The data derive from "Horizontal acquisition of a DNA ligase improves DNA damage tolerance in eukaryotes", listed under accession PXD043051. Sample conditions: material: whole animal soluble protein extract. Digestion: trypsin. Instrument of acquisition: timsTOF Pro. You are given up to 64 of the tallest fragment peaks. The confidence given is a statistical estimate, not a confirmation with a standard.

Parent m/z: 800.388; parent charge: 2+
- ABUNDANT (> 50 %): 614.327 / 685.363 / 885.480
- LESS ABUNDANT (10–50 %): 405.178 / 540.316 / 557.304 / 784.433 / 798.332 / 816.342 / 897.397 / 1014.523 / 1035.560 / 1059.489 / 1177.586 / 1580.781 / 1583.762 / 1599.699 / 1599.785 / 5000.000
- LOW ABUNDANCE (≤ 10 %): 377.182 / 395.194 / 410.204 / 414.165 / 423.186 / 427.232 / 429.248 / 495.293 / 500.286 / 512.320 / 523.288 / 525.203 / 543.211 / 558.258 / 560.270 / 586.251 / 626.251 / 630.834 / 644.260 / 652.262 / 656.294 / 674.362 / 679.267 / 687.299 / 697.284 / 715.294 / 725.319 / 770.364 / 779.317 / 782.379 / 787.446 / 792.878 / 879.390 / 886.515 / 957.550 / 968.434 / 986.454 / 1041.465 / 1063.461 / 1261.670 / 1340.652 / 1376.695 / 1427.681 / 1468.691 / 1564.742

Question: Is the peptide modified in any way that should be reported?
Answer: None to report.

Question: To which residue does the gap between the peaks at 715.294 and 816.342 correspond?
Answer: Here the gap is 101.048, a match for threonine (T) with its residue mass of 101.048.

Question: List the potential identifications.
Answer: ATSYYETVAGGAGAGPK
Certainty: 99%
Close rivals: n/a

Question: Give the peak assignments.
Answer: 395.19 a4 | 405.18 b4-H2O | 414.17 int. SYY | 423.19 b4 | 429.25 y5 | 500.29 y6 | 543.21 int. SYYE | 557.30 y7 | 558.26 a5 | 586.25 b5 | 614.33 y8 | 685.36 y9 | 687.30 a6 | 697.28 b6-H2O | 715.29 b6 | 784.43 y10 | 798.33 b7-H2O | 816.34 b7 | 885.48 y11 | 897.40 b8-H2O | 968.43 b9-H2O | 986.45 b9 | 1014.52 y12 | 1177.59 y13 | 1340.65 y14 | 1427.68 y15

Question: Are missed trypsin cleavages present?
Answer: No site was missed.

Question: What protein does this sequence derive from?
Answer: 5-oxoprolinase (XAT740_LOCUS22880, A0A814VDI0, Adineta ricciae), residues 1046 to 1062.

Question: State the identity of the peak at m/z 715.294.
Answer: The ion b6 gives the peak at m/z 715.294; it corresponds to the first 6 residues (ATSYYE), charge 1+.

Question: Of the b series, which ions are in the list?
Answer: b4, b5, b6, b7 and b9.